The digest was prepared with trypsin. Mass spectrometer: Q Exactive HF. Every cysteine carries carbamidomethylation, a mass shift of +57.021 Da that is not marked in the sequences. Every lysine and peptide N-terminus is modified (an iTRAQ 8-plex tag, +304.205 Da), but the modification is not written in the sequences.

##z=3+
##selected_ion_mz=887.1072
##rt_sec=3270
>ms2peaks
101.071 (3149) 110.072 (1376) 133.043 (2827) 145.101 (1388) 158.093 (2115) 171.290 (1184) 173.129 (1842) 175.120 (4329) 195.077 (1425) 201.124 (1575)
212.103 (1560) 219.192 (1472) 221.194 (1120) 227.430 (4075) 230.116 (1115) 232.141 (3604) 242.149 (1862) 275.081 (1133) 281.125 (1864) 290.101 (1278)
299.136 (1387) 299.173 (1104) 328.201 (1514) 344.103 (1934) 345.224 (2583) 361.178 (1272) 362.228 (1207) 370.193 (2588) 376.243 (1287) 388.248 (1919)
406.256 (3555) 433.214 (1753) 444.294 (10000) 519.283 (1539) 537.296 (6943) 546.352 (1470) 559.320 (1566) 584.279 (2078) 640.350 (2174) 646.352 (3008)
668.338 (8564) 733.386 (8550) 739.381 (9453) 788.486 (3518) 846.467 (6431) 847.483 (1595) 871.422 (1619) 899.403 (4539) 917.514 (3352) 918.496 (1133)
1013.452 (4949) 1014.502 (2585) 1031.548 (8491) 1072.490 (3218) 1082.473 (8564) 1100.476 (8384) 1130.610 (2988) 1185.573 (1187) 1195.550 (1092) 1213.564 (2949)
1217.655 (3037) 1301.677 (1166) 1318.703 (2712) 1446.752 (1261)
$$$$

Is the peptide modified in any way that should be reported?
No, none.

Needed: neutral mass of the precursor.
The neutral mass is 2658.300 Da, from (m/z − 1.00728) × 3.

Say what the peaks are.
Q immonium 101.07, C(cam) immonium 133.04, y1-17 158.09, int(SI-28) 173.13, y1 175.12, int(SI) 201.12, int(QT-18) 212.10, int(QT) 230.12, y2 232.14, int(IQ) 242.15, int(CGG) 275.08, int(NAL) 299.17, y3-17 328.20, y3 345.22, b1 406.26, y4 444.29, b2-18 519.28, b2 537.30, y5 559.32, a3 640.35, y6 646.35, b3 668.34, y7 733.39, b4 739.38, y8 846.47, b5 899.40, y9 917.51, b7 1013.45, y10-17 1014.50, y10 1031.55, a8 1072.49, b8-18 1082.47, b8 1100.48, y11 1130.61, a9 1185.57, b9-18 1195.55, b9 1213.56, y12 1217.66, y13-17 1301.68, y13 1318.70, y14 1446.75

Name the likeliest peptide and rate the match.
1. TMMACGGSIQTSVNALSSDVLGR [0.99]

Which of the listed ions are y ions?
y1, y2, y3, y4, y5, y6, y7, y8, y9, y10, y11, y12, y13 and y14.

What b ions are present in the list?
b1, b2, b3, b4, b5, b7, b8 and b9.